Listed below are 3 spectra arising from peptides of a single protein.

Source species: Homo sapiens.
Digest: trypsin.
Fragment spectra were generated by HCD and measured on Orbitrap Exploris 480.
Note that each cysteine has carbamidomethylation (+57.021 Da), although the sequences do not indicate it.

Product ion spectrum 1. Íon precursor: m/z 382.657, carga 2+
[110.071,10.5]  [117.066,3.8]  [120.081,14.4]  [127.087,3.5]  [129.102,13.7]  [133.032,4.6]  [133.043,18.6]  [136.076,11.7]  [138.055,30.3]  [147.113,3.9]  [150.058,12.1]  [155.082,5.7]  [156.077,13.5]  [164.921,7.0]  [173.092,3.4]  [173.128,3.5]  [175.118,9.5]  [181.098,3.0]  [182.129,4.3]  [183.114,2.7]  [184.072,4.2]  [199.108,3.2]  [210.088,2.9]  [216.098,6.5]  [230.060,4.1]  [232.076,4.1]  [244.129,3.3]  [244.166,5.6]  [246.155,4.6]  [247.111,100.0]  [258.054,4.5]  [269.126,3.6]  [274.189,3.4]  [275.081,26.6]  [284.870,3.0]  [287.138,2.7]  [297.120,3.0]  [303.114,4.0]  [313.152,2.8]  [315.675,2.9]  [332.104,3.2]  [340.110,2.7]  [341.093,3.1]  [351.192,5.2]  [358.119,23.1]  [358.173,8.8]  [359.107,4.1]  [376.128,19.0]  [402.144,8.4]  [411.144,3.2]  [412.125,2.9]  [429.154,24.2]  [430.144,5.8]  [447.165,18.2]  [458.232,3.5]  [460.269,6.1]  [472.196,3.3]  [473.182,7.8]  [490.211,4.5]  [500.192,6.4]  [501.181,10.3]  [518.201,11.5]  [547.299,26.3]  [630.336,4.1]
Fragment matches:
- 150.058: y1 +M
- 247.111: y2 +P
- 275.081: b2 +CN
- 376.128: b3 +T
- 447.165: b4 +A
- 518.201: b5 +A
- 258.054: b2-NH3
- 358.119: b3-H2O
- 429.154: b4-H2O
- 500.192: b5-H2O
- 501.181: b5-NH3
- 133.043: a1
- 490.211: a5
- 155.082: int(TA-H2O)
- 173.092: int(TA)
- 216.098: int(NT)
- 244.129: int(TAA)
- 358.173: int(NTAA)
What it could be:
#1 CNTAAPM	0.95

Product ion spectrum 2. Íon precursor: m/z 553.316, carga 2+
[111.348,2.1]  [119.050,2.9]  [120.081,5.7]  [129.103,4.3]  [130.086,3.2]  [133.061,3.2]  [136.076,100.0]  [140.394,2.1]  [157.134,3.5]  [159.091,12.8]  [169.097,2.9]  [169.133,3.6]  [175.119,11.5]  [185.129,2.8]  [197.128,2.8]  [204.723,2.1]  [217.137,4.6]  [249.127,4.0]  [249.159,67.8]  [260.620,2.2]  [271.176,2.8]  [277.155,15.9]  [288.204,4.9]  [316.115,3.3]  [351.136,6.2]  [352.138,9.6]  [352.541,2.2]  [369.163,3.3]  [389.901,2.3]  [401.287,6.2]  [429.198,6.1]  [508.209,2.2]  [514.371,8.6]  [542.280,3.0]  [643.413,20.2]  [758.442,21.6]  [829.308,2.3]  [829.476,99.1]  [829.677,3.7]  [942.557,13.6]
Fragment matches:
- 175.119: y1 +R
- 288.204: y2 +I
- 401.287: y3 +I
- 514.371: y4 +I
- 643.413: y5 +E
- 758.442: y6 +D
- 829.476: y7 +A
- 942.557: y8 +L
- 277.155: b2 +YL
- 271.176: y2-NH3
- 249.159: a2
- 157.134: int(LA-CO)
- 185.129: int(LA)
- 316.115: int(ADE)
- 429.198: int(LADE)
- 136.076: immonium Y
What it could be:
#1 YLADEIIIR	0.99

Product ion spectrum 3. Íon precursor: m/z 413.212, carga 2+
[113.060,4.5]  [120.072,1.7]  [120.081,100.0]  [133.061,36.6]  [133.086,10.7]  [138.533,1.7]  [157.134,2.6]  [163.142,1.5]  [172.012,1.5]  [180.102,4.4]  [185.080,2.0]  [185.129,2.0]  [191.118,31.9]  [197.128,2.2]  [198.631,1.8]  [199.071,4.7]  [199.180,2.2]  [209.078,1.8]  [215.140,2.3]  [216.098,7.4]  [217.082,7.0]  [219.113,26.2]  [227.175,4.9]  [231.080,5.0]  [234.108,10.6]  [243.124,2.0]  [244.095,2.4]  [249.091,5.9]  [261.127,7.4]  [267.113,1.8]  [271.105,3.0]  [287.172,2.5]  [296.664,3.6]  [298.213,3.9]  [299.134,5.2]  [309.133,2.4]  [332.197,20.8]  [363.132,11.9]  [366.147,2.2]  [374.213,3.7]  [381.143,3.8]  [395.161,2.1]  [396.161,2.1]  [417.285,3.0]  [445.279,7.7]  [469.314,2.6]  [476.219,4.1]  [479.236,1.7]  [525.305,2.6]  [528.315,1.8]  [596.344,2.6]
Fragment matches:
- 133.061: y1 +N
- 234.108: y2 +T
- 381.143: y3 +M(ox)
- 219.113: b2 +FA
- 332.197: b3 +L
- 445.279: b4 +L
- 216.098: y2-H2O
- 217.082: y2-NH3
- 363.132: y3-H2O
- 476.219: y4-H2O
- 528.315: b5-CH4SO
- 191.118: a2
- 417.285: a4
- 157.134: int(AL-CO)
- 185.129: int(AL)
- 199.180: int(LL-CO)
- 227.175: int(LL)
- 231.080: int(M(ox)T-H2O)
- 249.091: int(M(ox)T)
- 261.127: int(LM(ox))
- 298.213: int(ALL)
- 374.213: int(LLM(ox))
- 120.081: immonium F
What it could be:
#1 FALLM(ox)TN	0.98

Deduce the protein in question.
Uromodulin (UMOD, P07911).

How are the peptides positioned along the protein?
CNTAAPM (223-229), YLADEIIIR (407-415), FALLMTN (499-505).

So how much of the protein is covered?
Residues covered: 23; residues in the protein: 640; coverage: 4%.